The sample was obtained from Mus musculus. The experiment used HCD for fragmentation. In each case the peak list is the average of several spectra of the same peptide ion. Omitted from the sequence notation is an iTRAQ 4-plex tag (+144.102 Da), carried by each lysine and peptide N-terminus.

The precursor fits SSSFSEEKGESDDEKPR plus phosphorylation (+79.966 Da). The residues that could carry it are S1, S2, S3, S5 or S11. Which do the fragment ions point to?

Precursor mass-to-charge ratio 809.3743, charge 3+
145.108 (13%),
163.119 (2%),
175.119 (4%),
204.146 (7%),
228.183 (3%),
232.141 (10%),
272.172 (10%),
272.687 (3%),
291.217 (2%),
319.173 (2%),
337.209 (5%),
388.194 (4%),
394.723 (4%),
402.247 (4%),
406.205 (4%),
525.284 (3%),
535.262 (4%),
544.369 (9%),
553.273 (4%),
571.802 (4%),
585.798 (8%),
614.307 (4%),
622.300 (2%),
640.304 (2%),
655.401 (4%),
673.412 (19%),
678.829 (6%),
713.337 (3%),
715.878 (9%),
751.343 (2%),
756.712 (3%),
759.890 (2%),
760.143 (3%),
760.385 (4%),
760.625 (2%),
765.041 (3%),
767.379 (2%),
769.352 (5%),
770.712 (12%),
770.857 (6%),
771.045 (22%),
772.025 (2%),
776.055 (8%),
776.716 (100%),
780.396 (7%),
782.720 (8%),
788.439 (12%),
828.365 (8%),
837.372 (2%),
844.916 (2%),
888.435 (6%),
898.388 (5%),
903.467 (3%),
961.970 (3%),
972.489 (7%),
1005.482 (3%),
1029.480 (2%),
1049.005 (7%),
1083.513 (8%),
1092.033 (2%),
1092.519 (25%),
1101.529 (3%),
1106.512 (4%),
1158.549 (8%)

With the modification at S11, the peptide reads SSSFSEEKGES[+79.9663]DDEKPR. S11 accounts for b8++ at 585.798, b10++ at 678.829 and b6 at 769.352, which S5 cannot do. Take b8++ at 585.798, b10++ at 678.829 and b6 at 769.352: this evidence fits S11 and not S3. The ions b8++ at 585.798, b10++ at 678.829 and b6 at 769.352 fit S11 and not S2.

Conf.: confident, 99%
Fragment matches: 145.11 -> tag ion | 175.12 -> y1 | 204.15 -> a1 | 232.14 -> b1 | 272.17 -> y2 | 272.69 -> y3++ | 319.17 -> b2 | 337.21 -> y4++ | 388.19 -> b3-H2O | 394.72 -> y5++ | 402.25 -> internal EK | 406.21 -> b3 | 525.28 -> a4 | 535.26 -> b4-H2O | 544.37 -> y3 | 553.27 -> b4 | 585.80 -> b8++ | 614.31 -> b9++ | 622.30 -> b5-H2O | 640.30 -> b5 | 655.40 -> y4-H2O | 673.41 -> y4 | 678.83 -> b10++ | 713.34 -> b11-H3PO4++ | 715.88 -> y10-H3PO4++ | 751.34 -> b6-H2O | 769.35 -> b6 | 770.86 -> b12-H3PO4++ | 776.72 -> parent-H3PO4+++ | 780.40 -> y11-H3PO4++ | 788.44 -> y5 | 828.37 -> b13-H3PO4++ | 844.92 -> y12-H3PO4++ | 888.44 -> y13-H3PO4++ | 898.39 -> b7 | 903.47 -> y6 | 961.97 -> y14-H3PO4++ | 972.49 -> y7-H3PO4 | 1005.48 -> y15-H3PO4++ | 1049.01 -> y16-H3PO4++ | 1101.53 -> y8-H3PO4 | 1158.55 -> y9-H3PO4